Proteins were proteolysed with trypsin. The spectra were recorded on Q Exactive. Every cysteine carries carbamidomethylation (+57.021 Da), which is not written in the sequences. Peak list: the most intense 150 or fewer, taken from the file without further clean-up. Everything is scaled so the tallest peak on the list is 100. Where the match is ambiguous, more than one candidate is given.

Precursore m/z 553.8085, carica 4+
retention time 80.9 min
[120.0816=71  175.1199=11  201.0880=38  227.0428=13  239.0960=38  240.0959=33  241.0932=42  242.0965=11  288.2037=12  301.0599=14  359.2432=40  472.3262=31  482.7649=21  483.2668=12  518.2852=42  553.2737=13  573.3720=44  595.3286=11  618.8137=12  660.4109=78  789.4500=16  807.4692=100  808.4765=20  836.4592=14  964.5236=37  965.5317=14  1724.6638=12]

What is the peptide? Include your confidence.
SSIGHLLGAAGAAEAVFSTLAIR
Conf.: high, 99%

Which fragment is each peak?
y1 at 175.1199; y2 at 288.2037; y3 at 359.2432; y4 at 472.3262; y5 at 573.3720; y6 at 660.4109; y7 at 807.4692; b6 at 595.3286; b9 at 836.4592; b11 at 964.5236; b11^2+ at 482.7649; b12^2+ at 518.2852; int AE at 201.0880; Imm-F at 120.0816; b11^2+ isotope at 483.2668; y7 isotope at 808.4765; b11 isotope at 965.5317

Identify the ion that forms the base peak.
The peak at m/z 807.4692 comes from y7, that is, the last 7 residues (FSTLAIR), charge 1+.

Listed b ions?
b6, b9, b11 and b12.

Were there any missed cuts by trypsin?
There are none.

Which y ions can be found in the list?
y1, y2, y3, y4, y5, y6 and y7.